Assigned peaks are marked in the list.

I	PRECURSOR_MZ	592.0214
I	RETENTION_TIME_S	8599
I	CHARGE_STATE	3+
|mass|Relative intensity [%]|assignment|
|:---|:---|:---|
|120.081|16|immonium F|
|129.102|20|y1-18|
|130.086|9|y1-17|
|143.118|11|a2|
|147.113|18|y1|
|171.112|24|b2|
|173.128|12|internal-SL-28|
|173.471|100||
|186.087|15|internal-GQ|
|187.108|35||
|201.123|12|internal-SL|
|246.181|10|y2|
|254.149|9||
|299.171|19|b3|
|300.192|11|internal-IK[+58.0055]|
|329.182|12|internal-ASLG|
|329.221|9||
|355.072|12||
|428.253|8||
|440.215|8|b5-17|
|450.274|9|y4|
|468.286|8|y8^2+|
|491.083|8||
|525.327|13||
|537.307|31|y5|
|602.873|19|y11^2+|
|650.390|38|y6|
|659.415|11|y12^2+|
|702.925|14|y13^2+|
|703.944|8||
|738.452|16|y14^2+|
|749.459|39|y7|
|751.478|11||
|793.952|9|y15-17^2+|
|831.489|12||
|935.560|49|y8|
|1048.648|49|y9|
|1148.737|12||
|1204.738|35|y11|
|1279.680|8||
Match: LGQASLGVIK[+58.0055]VISGFVK
How sure: 75%

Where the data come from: Source species: Homo sapiens. Sample conditions: material: immortalized podocytes, streptavidin pulldown. Proteolytic enzyme: trypsin. Acquisition was done on Orbitrap Fusion.